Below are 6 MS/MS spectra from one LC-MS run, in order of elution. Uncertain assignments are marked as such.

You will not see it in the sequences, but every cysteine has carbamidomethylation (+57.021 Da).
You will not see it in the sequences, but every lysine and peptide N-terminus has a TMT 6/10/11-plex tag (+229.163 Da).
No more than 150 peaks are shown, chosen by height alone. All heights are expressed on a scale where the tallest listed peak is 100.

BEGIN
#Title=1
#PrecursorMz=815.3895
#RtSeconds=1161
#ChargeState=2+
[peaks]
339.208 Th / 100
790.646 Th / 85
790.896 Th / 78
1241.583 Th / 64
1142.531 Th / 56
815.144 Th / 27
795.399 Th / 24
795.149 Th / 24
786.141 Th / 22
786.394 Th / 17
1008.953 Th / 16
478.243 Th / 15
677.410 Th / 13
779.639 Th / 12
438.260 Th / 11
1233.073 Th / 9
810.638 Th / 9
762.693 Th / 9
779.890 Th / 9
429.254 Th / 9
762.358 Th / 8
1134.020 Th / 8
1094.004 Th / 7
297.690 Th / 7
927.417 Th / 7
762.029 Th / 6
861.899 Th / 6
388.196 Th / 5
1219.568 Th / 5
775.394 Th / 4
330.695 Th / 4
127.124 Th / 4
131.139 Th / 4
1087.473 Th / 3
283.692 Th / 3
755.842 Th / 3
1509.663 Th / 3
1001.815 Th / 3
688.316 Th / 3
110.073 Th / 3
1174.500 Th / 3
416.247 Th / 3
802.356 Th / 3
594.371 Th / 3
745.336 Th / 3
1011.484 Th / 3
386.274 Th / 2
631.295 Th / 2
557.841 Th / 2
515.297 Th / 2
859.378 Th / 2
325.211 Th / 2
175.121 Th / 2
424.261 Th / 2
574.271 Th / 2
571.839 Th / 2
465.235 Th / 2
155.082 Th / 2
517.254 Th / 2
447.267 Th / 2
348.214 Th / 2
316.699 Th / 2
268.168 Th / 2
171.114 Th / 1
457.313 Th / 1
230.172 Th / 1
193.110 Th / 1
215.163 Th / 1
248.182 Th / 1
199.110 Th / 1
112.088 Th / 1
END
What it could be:
1) SHGSGGGGGGGGGGGGGNR with an M+2 precursor | 0.90
Explained intensity: 5% | Bonds covered: 9 of 18
Peak assignments: [(110.073, "imm H"), (112.088, "imm R-NH3"), (127.124, "reporter ion"), (131.139, "reporter ion"), (175.121, "y1"), (230.172, "cleaved tag"), (517.254, "y6"), (574.271, "y7"), (631.295, "y8"), (688.316, "y9"), (745.336, "y10"), (802.356, "y11"), (859.378, "y12"), (1174.500, "y17")]

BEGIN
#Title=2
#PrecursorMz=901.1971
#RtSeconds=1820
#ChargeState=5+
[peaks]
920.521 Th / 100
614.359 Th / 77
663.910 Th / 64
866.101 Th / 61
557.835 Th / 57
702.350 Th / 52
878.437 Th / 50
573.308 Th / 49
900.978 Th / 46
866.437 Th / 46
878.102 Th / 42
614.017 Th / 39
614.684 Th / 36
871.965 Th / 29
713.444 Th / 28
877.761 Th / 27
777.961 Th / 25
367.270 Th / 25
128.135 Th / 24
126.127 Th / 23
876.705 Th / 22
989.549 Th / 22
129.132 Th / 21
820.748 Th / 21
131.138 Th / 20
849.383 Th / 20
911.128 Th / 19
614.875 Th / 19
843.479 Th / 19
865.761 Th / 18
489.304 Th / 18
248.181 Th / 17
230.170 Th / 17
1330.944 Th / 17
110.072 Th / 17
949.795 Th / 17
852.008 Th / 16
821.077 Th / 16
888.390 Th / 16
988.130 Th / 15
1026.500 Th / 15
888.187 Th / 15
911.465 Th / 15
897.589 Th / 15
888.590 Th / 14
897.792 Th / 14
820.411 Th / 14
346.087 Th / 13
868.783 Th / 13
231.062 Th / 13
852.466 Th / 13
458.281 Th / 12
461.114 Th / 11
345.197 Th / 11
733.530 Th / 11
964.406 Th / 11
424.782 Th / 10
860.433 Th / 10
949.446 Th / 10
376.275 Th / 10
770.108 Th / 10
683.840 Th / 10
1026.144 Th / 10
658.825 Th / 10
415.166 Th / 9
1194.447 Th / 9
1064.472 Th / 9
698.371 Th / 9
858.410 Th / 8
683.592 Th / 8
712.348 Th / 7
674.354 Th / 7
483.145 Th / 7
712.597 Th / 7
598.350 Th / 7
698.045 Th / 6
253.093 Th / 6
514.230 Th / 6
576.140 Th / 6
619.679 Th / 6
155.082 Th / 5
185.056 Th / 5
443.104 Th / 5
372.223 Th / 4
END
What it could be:
1) DLDEM[Oxidation]DDDDDDDDVGDHDDDHPGMEVVLHEDKK with an M+3 precursor | 0.99
Explained intensity: 56% | Bonds covered: 20 of 32
Peak assignments: [(110.072, "imm H"), (126.127, "reporter ion"), (128.135, "reporter ion"), (129.132, "reporter ion"), (131.138, "reporter ion"), (155.082, "internal PG"), (230.170, "cleaved tag"), (231.062, "internal DD"), (253.093, "internal DH"), (345.197, "b1"), (346.087, "internal DDD"), (367.270, "y2^2+"), (372.223, "y5^3+"), (376.275, "y1"), (415.166, "internal PGME"), (424.782, "y3^2+"), (458.281, "b2"), (461.114, "internal DDDD"), (483.145, "internal DHDD"), (489.304, "y4^2+"), (514.230, "internal PGMEV"), (557.835, "y5^2+"), (573.308, "b3"), (614.017, "y12^3+"), (663.910, "y7^2+"), (674.354, "a4"), (698.045, "y14^3+"), (702.350, "b4"), (713.444, "y8^2+"), (733.530, "y2"), (777.961, "y9^2+"), (820.411, "y17^3+"), (820.748, "y17^3+ isotope"), (821.077, "y17^3+ 2nd isotope"), (843.479, "y10^2+"), (849.383, "b5"), (877.761, "y19^3+"), (878.102, "y19^3+ isotope"), (878.437, "y19^3+ 2nd isotope"), (920.521, "y12^2+"), (964.406, "b6"), (1194.447, "b8")]

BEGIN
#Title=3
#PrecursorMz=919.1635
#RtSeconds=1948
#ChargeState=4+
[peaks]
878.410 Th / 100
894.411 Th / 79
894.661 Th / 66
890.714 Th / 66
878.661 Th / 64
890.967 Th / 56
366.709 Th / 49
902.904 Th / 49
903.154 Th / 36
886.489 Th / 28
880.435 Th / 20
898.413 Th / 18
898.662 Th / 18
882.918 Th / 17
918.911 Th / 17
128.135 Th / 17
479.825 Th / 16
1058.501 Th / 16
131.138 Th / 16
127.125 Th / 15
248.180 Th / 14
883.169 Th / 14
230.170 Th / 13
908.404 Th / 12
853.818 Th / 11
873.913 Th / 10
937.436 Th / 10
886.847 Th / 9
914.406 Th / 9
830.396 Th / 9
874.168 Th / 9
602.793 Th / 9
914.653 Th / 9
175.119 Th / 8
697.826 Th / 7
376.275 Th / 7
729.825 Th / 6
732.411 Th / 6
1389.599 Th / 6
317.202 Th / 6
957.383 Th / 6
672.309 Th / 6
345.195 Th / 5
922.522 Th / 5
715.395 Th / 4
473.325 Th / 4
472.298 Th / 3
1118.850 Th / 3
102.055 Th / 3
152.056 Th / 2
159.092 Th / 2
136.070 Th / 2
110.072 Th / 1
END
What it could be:
1) DM[Oxidation]AGGAGPRS[Phospho]ESDLEDVGPTAEWNGDGSGSLRR with an M+2 precursor | 0.50
2) DM[Oxidation]AGGAGPRSES[Phospho]DLEDVGPTAEWNGDGSGSLRR with an M+2 precursor | 0.35
Peak assignments (top candidate): [(102.055, "imm E"), (127.125, "reporter ion"), (128.135, "reporter ion"), (131.138, "reporter ion"), (159.092, "imm W"), (175.119, "y1"), (230.170, "cleaved tag"), (317.202, "a1"), (345.195, "b1"), (366.709, "y7^2+"), (602.793, "y11^2+"), (672.309, "b12-H3PO4^2+"), (715.395, "y7-NH3"), (729.825, "b13-H3PO4^2+"), (732.411, "y7"), (830.396, "y16^2+"), (908.404, "b16-H3PO4^2+"), (914.406, "precursor-NH3^4+"), (914.653, "precursor-NH3^4+ isotope"), (937.436, "y18^2+"), (957.383, "b16^2+"), (1058.501, "y20^2+")]

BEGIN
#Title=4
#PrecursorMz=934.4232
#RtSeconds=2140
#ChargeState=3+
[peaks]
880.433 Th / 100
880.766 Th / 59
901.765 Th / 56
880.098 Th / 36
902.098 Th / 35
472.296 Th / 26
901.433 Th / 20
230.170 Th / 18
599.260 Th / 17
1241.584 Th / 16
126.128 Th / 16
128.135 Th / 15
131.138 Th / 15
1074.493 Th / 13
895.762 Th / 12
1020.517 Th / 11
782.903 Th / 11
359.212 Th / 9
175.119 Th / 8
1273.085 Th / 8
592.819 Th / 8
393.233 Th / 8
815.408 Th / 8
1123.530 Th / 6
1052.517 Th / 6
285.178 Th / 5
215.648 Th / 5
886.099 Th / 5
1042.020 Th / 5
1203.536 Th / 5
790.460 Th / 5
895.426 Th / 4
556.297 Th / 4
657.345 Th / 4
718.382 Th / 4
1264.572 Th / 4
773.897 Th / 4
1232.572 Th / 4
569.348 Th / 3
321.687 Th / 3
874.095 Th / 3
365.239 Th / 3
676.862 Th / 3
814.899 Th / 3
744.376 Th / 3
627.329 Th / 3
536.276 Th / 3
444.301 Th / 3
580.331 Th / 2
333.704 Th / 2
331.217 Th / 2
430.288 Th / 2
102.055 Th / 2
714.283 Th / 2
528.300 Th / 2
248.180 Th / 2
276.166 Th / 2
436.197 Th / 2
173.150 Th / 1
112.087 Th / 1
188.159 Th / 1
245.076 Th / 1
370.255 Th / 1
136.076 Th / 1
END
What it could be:
1) YYTSASGDEM[Oxidation]VS[Phospho]LKDYCTR with an M+1 precursor | 0.99
Explained intensity: 44% | Bonds covered: 14 of 18
Peak assignments: [(102.055, "imm E"), (112.087, "imm R-NH3"), (126.128, "reporter ion"), (128.135, "reporter ion"), (131.138, "reporter ion"), (136.076, "imm Y"), (175.119, "y1"), (230.170, "cleaved tag"), (276.166, "y2"), (365.239, "a1"), (393.233, "b1"), (436.197, "y3"), (528.300, "a2"), (536.276, "y6^2+"), (556.297, "b2"), (592.819, "y7^2+"), (599.260, "y4"), (627.329, "y8-H3PO4^2+"), (657.345, "b3"), (676.862, "y9-H3PO4^2+"), (714.283, "y5"), (744.376, "b4"), (814.899, "y11-H3PO4^2+"), (815.408, "b5"), (901.433, "precursor-H3PO4^3+"), (901.765, "precursor-H3PO4^3+ isotope"), (902.098, "precursor-H3PO4^3+ 2nd isotope"), (1052.517, "b15-H3PO4^2+"), (1074.493, "b8"), (1203.536, "b9")]

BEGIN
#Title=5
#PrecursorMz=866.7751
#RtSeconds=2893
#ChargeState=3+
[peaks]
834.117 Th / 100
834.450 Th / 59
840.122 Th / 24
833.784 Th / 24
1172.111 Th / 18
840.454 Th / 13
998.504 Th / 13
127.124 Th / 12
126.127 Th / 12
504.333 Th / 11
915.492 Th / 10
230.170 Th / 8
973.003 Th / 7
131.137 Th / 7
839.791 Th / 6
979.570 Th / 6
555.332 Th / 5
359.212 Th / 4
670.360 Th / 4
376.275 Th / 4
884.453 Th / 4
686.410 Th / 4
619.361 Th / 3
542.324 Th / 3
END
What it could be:
1) ELT[Phospho]DEEAERLQLEIDQK with an M+1 precursor | 0.99
Explained intensity: 80% | Bonds covered: 7 of 16
Peak assignments: [(126.127, "reporter ion"), (127.124, "reporter ion"), (131.137, "reporter ion"), (230.170, "cleaved tag"), (359.212, "b1"), (376.275, "y1"), (504.333, "y2"), (555.332, "b3-H3PO4"), (619.361, "y3"), (670.360, "b4-H3PO4"), (686.410, "y9^2+"), (833.784, "precursor-H3PO4^3+"), (834.117, "precursor-H3PO4^3+ isotope"), (834.450, "precursor-H3PO4^3+ 2nd isotope"), (884.453, "b13-H3PO4^2+"), (915.492, "y13^2+"), (973.003, "y14^2+"), (998.504, "b15-H3PO4^2+")]

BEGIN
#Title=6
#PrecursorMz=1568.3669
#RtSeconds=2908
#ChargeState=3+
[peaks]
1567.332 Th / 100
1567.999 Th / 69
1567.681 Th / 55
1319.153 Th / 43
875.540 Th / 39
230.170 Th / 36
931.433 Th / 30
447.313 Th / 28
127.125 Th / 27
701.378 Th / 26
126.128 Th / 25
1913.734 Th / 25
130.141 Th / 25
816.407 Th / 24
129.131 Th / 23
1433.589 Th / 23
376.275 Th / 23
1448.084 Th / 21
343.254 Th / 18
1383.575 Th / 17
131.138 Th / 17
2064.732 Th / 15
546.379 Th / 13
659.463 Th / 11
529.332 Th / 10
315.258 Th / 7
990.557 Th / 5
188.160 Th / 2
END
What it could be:
1) LWGDDDEEEDEEEEDNKTEETGPGMDEEDSELVAK with an M+2 precursor | 0.90
Explained intensity: 62% | Bonds covered: 14 of 34
Peak assignments: [(126.128, "reporter ion"), (127.125, "reporter ion"), (129.131, "reporter ion"), (130.141, "reporter ion"), (131.138, "reporter ion"), (230.170, "cleaved tag"), (315.258, "a1"), (343.254, "b1"), (376.275, "y1"), (447.313, "y2"), (529.332, "b2"), (546.379, "y3"), (659.463, "y4"), (701.378, "b4"), (816.407, "b5"), (875.540, "y6"), (931.433, "b6"), (990.557, "y7"), (1319.153, "y20^2+"), (1383.575, "b19^2+"), (1433.589, "b10")]

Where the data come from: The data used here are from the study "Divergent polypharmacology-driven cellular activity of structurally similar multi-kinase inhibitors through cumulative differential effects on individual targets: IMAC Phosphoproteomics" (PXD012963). The analysed material came from Homo sapiens. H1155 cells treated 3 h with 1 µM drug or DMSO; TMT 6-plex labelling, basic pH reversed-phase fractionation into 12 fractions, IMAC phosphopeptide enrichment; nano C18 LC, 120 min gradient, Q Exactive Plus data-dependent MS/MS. Conditions of this sample: strain: NCI-H1155; material: cells; health: lung cancer cell line; dose: 1 µM; time: 3 h; extract: IMAC phosphopeptide enrichment; tmt channels: DMSO vehicle, foretinib, cabozantinib (duplicates each). Protein cleavage by trypsin.